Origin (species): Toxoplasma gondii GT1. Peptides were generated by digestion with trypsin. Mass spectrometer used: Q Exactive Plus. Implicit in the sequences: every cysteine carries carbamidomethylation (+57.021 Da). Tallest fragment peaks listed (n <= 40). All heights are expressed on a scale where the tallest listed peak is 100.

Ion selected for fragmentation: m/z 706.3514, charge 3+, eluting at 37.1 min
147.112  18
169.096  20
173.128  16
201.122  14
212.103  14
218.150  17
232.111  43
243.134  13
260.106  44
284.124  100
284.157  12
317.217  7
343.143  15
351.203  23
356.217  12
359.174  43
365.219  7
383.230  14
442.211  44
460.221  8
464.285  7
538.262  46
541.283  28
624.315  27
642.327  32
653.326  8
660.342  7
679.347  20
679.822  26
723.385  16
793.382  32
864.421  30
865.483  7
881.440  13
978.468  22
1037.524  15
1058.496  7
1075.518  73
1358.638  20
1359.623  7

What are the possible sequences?
CVVTVTVPADPNANTCTVAK, 99%

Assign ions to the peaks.
284.124 → PAD internal
1075.518 → y10
538.262 → y10^2
260.106 → b2
442.211 → b4-18
232.111 → a2
359.174 → b3
793.382 → y7
642.327 → b6-18
864.421 → y8
541.283 → b5-18
679.822 → y13^2
978.468 → y9
1358.638 → y13
169.096 → PA internal
679.347 → y6
147.112 → y1
218.150 → y2
212.103 → PN internal
201.122 → y2-17
460.221 → b4
1058.496 → y10-17
660.342 → b6
317.217 → y3